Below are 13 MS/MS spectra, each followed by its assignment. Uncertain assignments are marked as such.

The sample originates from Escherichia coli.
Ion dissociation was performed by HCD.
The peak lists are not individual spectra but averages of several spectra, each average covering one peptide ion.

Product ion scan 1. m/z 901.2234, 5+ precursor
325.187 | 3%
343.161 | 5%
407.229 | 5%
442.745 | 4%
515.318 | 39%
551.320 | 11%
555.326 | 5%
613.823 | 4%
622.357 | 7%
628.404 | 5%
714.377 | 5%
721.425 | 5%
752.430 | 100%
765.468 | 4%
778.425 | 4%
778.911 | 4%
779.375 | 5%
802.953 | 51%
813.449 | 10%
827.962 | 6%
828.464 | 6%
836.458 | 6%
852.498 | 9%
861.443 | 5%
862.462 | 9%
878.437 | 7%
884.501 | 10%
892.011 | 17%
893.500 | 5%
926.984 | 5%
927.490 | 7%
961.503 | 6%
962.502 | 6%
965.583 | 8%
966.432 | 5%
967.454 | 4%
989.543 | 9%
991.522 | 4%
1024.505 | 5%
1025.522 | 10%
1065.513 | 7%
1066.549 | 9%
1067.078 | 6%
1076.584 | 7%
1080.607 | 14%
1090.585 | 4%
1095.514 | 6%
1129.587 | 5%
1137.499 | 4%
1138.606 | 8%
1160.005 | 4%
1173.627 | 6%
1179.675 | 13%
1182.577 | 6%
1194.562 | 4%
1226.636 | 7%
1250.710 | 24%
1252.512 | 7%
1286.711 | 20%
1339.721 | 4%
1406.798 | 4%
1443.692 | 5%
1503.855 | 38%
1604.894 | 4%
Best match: DLWWHDLVEQASDQHQAEEM[Oxidation]NAEDPLFILYTSGSTGKPK
Conf.: weak
Peak annotations:
862.462: y9
1025.522: y10
1138.606: y11
926.984: y17++
962.502: y18++
966.432: b7
1065.513: b8
1194.562: b9
927.490: y17++ isotope

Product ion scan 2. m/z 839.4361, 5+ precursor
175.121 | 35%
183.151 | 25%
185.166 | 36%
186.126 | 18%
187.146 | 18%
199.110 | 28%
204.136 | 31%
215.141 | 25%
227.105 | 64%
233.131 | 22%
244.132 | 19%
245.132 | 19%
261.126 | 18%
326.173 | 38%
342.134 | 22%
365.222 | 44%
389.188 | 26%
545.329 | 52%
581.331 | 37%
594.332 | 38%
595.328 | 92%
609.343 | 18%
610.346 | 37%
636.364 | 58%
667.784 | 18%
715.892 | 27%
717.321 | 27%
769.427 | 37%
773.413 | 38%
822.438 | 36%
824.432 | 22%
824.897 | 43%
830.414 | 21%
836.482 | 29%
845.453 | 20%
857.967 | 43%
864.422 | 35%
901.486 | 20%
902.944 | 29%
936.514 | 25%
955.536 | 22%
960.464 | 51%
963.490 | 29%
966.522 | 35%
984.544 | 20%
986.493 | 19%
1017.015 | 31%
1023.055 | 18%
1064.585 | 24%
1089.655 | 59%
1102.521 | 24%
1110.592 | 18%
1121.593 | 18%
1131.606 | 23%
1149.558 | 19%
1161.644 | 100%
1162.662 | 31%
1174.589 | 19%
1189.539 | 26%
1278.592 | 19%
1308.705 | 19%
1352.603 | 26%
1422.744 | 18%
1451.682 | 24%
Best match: E[Glu->pyro-Glu]AQENIGLEVAGKLIKYSDN[Deamidated]GSTLSAVNFPEVSLPLHGGR
Conf.: weak
Other contenders: E[Glu->pyro-Glu]AQEN[Deamidated]IGLEVAGKLIKYSDNGSTLSAVNFPEVSLPLHGGR (very weak)
The doubt is over which residue is modified.
Peak annotations (first sequence):
175.121: y1
636.364: y6
836.482: y8
1064.585: y10
1161.644: y11
581.331: y11++
1308.705: y12
1422.744: y13
1162.662: y11 isotope

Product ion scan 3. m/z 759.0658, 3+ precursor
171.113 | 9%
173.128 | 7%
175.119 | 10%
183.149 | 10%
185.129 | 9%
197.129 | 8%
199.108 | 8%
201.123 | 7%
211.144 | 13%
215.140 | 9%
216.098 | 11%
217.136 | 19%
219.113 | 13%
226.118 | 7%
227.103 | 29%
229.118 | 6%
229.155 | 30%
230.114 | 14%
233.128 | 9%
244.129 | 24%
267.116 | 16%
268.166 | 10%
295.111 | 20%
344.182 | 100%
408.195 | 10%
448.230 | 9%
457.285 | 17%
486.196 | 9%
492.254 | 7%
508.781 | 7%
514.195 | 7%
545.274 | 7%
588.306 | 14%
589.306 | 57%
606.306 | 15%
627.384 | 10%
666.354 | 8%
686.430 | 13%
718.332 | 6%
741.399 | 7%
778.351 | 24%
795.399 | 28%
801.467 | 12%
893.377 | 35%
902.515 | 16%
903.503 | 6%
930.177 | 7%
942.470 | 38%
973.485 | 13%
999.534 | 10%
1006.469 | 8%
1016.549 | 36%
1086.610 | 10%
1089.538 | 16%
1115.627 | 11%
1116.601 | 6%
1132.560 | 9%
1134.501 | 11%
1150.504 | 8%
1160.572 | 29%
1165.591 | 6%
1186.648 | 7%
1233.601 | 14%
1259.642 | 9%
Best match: E[Glu->pyro-Glu]RIEGVEFFAVNTDAQALRK
Conf.: strong
Modifications: cyclisation to pyroglutamate on E1; Matched intensity: 27%; Bond coverage: 9 of 19; Protein's organism: Escherichia coli; Stretches of unproven order: E1-V6, A15-K20
Peak annotations:
686.430: y6
801.467: y7
902.515: y8
1016.549: y9
508.781: y9++
1115.627: y10
1186.648: y11
666.354: b6
795.399: b7
942.470: b8
1089.538: b9
545.274: b9++
1160.572: b10
1259.642: b11
999.534: y9-NH3
492.254: b4-H2O
903.503: y8 isotope

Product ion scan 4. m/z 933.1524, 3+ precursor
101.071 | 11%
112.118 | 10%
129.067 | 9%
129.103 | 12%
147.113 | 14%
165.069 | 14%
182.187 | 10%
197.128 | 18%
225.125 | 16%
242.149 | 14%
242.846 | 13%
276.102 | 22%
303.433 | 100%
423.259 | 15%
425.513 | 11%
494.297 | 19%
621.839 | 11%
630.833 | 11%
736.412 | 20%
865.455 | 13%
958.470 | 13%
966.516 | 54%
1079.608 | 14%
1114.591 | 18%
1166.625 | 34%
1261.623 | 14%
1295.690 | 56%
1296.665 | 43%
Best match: ELTLTKADLEM[Oxidation]QIESLTEELAYLK
Conf.: strong
Modifications: oxidation on M11; Matched intensity: 59%; Bond coverage: 11 of 23; Stretches of unproven order: E1-E10, Q12-I13, E19-L20, Y22-L23
Peak annotations:
147.113: y1
423.259: y3
494.297: y4
736.412: y6
865.455: y7
966.516: y8
1079.608: y9
1166.625: y10
1295.690: y11
1114.591: b10
1261.623: b11
129.103: y1-H2O
225.125: b2-H2O
958.470: b17-NH3++
242.149: QI internal
276.102: M[Oxidation]Q internal
101.071: imm Q

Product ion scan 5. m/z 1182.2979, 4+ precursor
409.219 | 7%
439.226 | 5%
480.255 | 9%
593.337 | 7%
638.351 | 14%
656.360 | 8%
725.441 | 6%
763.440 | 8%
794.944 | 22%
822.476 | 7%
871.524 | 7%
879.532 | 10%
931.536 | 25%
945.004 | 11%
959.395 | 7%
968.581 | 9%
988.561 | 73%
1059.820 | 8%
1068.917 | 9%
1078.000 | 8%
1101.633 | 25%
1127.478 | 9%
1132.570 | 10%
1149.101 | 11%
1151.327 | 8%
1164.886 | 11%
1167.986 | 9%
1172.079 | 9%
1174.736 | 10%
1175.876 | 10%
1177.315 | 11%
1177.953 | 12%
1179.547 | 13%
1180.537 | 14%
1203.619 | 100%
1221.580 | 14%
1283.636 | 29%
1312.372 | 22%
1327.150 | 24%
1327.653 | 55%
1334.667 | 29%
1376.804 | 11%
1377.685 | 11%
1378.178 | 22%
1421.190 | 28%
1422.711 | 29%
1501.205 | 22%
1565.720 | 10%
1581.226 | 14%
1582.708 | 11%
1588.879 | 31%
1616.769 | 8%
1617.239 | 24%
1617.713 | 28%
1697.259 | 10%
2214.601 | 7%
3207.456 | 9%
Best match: EKLDGLYEC[Carbamidomethyl]ILC[Carbamidomethyl]AC[Carbamidomethyl]C[Carbamidomethyl]STSC[Carbamidomethyl]PSFWWNPDKFIGPAGLLAAYR
Conf.: very strong
Modifications: carbamidomethylation on C9, carbamidomethylation on C12, carbamidomethylation on C14, carbamidomethylation on C15 and carbamidomethylation on C19; Matched intensity: 63%; Bond coverage: 20 of 39; Protein's organism: Escherichia coli; Stretches of unproven order: E1-L6, Y7-I10, C12-A13, P20-W23, W24-N25, P26-D27, K28-F29, P32-A33, G34-L35, A38-R40
Peak annotations:
409.219: y3
480.255: y4
593.337: y5
763.440: y7
931.536: y9
988.561: y10
1101.633: y11
1376.804: y13
1588.879: y15
794.944: y15++
945.004: y17++
1203.619: y21++
1283.636: y22++
1327.150: y23++
1377.685: y24++
1421.190: y25++
1501.205: y26++
1581.226: y27++
656.360: b6
1221.580: b10
1334.667: b11
1565.720: b13
638.351: b6-H2O
1327.653: y23++ isotope
1378.178: y24++ isotope

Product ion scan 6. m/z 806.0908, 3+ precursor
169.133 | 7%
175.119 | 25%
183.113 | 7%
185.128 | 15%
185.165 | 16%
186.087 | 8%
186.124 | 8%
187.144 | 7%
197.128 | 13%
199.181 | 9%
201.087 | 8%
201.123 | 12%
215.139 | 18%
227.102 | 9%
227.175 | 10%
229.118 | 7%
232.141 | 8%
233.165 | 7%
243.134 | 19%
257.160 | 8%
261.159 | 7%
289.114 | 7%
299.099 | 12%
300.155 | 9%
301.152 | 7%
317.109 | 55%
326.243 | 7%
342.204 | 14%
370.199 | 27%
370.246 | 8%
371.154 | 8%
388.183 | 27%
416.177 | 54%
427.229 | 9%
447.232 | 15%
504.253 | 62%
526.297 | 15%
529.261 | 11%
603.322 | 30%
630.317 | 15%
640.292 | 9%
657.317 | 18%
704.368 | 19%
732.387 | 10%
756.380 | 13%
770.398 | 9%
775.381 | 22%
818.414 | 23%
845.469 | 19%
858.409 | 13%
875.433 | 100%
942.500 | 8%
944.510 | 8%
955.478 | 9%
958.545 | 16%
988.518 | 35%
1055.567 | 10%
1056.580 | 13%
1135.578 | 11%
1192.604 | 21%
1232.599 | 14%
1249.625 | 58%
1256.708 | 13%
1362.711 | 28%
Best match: DSNVIGAIGGAVLGGFLGNTVGGGTGR
Conf.: very strong
Modifications: none; Matched intensity: 67%; Bond coverage: 19 of 26; Protein's organism: Escherichia coli; Stretches of unproven order: D1-N3, G6-A7, G9-A11, G23-T25
Peak annotations:
175.119: y1
232.141: y2
447.232: y5
504.253: y6
603.322: y7
704.368: y8
818.414: y9
875.433: y10
988.518: y11
1135.578: y12
1192.604: y13
1249.625: y14
1362.711: y15
944.510: y22++
317.109: b3
416.177: b4
529.261: b5
657.317: b7
770.398: b8
955.478: b11
858.409: y10-NH3
1232.599: y14-NH3
299.099: b3-H2O
640.292: b7-NH3
289.114: a3
388.183: a4
183.113: TV-H2O internal
185.128: AI internal
186.087: GGA internal
201.123: TV internal
233.165: FL-CO internal
261.159: FL internal
301.152: SNV internal

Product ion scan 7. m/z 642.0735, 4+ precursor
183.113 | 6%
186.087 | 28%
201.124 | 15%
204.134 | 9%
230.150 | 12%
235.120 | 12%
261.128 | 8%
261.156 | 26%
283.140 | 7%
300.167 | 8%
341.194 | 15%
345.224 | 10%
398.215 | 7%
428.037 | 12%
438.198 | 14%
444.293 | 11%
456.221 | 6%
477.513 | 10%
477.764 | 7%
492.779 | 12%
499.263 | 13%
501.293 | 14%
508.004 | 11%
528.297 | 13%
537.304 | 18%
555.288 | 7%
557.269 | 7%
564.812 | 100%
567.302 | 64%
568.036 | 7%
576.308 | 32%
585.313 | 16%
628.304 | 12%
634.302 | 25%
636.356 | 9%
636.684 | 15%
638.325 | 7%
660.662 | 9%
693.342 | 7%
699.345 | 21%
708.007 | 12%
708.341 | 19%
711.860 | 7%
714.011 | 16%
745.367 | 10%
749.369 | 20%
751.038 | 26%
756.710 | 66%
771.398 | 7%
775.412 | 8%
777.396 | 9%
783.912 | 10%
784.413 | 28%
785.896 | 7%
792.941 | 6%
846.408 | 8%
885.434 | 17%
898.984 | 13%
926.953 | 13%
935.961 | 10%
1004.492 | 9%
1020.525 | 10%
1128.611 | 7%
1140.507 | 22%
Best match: EKFERT[Phospho]KPHVNVGTIGHVDHGK
Conf.: moderate
Other contenders: EKFERTKPHVNVGT[Phospho]IGHVDHGK (very weak)
The doubt is over which residue is modified.
Peak annotations (first sequence):
204.134: y2
341.194: y3
456.221: y4
555.288: y5
749.369: y7
1020.525: y10
783.912: y15++
230.150: a2

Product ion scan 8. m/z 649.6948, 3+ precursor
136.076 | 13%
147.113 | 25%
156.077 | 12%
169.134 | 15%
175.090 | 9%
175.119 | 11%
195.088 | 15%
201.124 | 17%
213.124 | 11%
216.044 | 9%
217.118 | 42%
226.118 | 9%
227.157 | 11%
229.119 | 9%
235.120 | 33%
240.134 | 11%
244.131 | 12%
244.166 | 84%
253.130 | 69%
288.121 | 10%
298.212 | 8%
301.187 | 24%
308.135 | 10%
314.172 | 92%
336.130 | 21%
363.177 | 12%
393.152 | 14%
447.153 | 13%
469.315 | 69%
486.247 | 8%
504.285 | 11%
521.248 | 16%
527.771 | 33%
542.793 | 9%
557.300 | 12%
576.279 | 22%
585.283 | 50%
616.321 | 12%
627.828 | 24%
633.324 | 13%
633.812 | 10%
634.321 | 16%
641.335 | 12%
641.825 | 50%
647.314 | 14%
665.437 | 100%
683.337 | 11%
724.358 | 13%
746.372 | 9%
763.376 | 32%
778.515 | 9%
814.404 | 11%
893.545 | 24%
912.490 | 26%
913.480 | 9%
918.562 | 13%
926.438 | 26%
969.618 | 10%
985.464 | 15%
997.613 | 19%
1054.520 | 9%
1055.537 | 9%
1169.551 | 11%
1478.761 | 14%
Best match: E[Glu->pyro-Glu]SHGKLEYKDIPVPKPK
Conf.: very strong
Modifications: cyclisation to pyroglutamate on E1; Matched intensity: 52%; Bond coverage: 12 of 16; Stretches of unproven order: E1-H3, P12-V13, P14-K15
Peak annotations:
147.113: y1
244.166: y2
469.315: y4
665.437: y6
778.515: y7
893.545: y8
336.130: b3
393.152: b4
521.248: b5
634.321: b6
763.376: b7
926.438: b8
1054.520: b9
527.771: b9++
1169.551: b10
585.283: b10++
641.825: b11++
1478.761: b13
616.321: b6-H2O
576.279: b10-H2O++
308.135: a3
195.088: HG internal
201.124: DI-CO internal
229.119: DI internal
244.131: KD internal
136.076: imm Y
1055.537: b9 isotope

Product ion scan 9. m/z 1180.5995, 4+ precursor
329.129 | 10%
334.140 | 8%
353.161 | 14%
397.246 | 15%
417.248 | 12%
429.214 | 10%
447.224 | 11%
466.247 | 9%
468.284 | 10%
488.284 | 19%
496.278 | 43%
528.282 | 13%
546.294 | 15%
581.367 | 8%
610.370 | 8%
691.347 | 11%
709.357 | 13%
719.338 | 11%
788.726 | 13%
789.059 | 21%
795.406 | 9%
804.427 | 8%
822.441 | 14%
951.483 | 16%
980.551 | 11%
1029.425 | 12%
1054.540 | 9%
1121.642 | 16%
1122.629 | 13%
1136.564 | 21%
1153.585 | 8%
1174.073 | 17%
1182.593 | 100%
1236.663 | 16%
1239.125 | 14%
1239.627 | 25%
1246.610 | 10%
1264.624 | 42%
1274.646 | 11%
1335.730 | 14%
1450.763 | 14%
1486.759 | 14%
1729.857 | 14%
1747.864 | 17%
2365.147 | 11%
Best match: EFGLVYLEGQQPWSLPVDIALPC[Carbamidomethyl]ATQNELDVDAAHQLIANGVK
Conf.: strong
Modifications: carbamidomethylation on C23; Matched intensity: 84%; Bond coverage: 18 of 42; Protein's organism: Escherichia coli; Stretches of unproven order: E1-G3, G9-Q10, P12-L15, P16-I19, P22-L29, A33-I38, N40-K43
Peak annotations:
417.248: y4
488.284: y5
1121.642: y11
1236.663: y12
1335.730: y13
1450.763: y14
1182.593: y22++
788.726: y22+++
1239.125: y23++
1274.646: y24++
1486.759: y28++
334.140: b3
447.224: b4
546.294: b5
709.357: b6
822.441: b7
951.483: b8
1136.564: b10
1264.624: b11
1747.864: b15
1174.073: y22-NH3++
429.214: b4-H2O
528.282: b5-H2O
691.347: b6-H2O
804.427: b7-H2O
1246.610: b11-H2O
1729.857: b15-H2O
329.129: PC[Carbamidomethyl]A internal
397.246: SLPV internal
496.278: PVDIA internal
789.059: y22+++ isotope
1122.629: y11 isotope
1239.627: y23++ isotope

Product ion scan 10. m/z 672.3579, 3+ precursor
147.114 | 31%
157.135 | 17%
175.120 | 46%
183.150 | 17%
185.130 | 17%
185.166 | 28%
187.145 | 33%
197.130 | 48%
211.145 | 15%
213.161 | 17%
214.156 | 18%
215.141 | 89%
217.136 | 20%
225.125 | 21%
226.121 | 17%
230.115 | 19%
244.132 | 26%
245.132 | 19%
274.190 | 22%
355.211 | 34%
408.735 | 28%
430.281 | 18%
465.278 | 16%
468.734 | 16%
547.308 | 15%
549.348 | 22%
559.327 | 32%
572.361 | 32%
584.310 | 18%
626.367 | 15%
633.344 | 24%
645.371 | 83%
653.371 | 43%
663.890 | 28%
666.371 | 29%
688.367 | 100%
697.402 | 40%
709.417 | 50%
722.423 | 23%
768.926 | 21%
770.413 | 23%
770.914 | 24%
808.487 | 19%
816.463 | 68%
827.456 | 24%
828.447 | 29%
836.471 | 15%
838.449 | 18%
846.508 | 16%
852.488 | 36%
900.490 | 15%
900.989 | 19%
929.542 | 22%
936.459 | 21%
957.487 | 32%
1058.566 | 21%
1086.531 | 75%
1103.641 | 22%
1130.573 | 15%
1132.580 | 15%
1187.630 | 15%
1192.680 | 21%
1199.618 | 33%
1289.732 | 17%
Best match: ERIVQAMEEIKEELAAR
Conf.: very strong
Modifications: none; Matched intensity: 31%; Bond coverage: 10 of 16; Protein's organism: Escherichia coli; Stretches of unproven order: E1-Q5, L14-A16
Peak annotations:
175.120: y1
430.281: y4
559.327: y5
688.367: y6
816.463: y7
408.735: y7++
929.542: y8
465.278: y8++
1187.630: y10
626.367: b5
697.402: b6
828.447: b7
957.487: b8
1086.531: b9
1199.618: b10

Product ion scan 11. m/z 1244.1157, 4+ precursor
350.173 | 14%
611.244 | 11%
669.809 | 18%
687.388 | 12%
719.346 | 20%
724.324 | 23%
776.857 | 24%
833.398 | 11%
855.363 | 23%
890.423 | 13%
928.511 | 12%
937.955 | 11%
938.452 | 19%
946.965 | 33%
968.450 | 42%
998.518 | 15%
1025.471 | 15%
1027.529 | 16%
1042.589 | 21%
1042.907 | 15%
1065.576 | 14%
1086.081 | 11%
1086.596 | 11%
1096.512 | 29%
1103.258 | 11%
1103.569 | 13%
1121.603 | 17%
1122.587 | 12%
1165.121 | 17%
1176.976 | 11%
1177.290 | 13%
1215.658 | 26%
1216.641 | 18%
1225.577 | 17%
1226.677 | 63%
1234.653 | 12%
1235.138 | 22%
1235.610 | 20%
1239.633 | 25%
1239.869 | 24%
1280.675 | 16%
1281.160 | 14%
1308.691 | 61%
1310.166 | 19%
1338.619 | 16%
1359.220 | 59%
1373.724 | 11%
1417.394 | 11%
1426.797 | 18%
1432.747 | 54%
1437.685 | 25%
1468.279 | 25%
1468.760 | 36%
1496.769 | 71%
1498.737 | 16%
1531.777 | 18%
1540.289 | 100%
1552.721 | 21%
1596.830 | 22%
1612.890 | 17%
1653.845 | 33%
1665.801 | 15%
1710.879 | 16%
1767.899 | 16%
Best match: EAEGSHIMLGAQN[Deamidated]VDLN[Deamidated]LSGAFTGETSAAMLKDIGAQYIIIGHSERR
Conf.: strong
Modifications: deamidation on N13 and deamidation on N17; Matched intensity: 61%; Bond coverage: 22 of 46; Protein's organism: Escherichia coli; Stretches of unproven order: E1-H6, Q12-D15, G24-E25, M30-L31, K32-D33, I34-R47
Peak annotations:
1612.890: y14
928.511: y16++
1086.081: y19++
1121.603: y20++
1165.121: y21++
1215.658: y22++
1308.691: y24++
1359.220: y25++
1432.747: y26++
1468.279: y27++
1496.769: y28++
1540.289: y29++
1596.830: y30++
1103.258: y31+++
1710.879: y32++
1373.724: y39+++
1417.394: y40+++
611.244: b6
724.324: b7
855.363: b8
968.450: b9
1025.471: b10
1096.512: b11
1437.685: b29++
1226.677: y10-NH3
1531.777: y29-NH3++
1239.633: parent-H2O++++
1239.869: parent-NH3++++
1086.596: y19++ isotope
1468.760: y27++ isotope

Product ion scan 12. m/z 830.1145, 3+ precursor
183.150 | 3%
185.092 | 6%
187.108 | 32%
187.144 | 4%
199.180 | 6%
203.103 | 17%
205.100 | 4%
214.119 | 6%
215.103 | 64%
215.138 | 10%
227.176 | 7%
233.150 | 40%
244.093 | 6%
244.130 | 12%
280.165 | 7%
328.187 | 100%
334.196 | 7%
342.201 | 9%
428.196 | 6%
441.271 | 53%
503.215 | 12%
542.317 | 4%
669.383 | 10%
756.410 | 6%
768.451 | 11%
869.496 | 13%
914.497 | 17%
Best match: DVLLLDVTPLSLGIETMGGVMTTL
Conf.: strong
Modifications: none; Matched intensity: 83%; Bond coverage: 8 of 23; Protein's organism: Escherichia coli; Stretches of unproven order: D1-V2, L5-D6, P9-M21, T23-L24
Peak annotations:
233.150: y2
334.196: y3
215.103: b2
328.187: b3
441.271: b4
669.383: b6
768.451: b7
869.496: b8
215.138: y2-H2O
187.108: a2
185.092: TT-H2O internal
199.180: LL-CO internal
203.103: TT internal
214.119: GGV internal
227.176: LL internal
342.201: LLD internal

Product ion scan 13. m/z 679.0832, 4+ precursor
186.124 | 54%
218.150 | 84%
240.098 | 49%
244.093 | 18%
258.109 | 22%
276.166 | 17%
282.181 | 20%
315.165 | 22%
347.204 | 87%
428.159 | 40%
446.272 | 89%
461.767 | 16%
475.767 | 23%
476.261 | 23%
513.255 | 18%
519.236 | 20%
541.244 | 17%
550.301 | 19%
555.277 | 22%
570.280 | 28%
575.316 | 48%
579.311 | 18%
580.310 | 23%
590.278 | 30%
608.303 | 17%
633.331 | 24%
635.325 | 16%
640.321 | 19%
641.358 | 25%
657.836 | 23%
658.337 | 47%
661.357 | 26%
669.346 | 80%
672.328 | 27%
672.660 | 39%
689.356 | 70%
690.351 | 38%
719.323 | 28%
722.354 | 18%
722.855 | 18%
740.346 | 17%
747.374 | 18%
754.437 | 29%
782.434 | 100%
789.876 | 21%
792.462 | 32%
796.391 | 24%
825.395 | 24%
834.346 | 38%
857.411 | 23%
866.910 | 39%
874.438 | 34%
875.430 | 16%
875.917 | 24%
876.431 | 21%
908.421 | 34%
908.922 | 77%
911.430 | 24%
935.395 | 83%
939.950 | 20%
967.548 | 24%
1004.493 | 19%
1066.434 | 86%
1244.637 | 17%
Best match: EQMGLVVEAHHHEVATAGQNEVATR
Conf.: strong
Modifications: none; Matched intensity: 33%; Bond coverage: 7 of 24; Protein's organism: Escherichia coli; Stretches of unproven order: E1-Q2, M3-A17, G18-Q19, T24-R25
Peak annotations:
276.166: y2
347.204: y3
446.272: y4
575.316: y5
689.356: y6
874.438: y8
258.109: b2
672.328: y6-NH3
857.411: y8-NH3
240.098: b2-H2O
428.159: b4-H2O
541.244: b5-H2O
789.876: b14-H2O++
825.395: b15-H2O++
875.917: b16-H2O++
911.430: b17-H2O++
939.950: b18-H2O++
690.351: y6 isotope
875.430: y8 isotope
876.431: b16-H2O++ isotope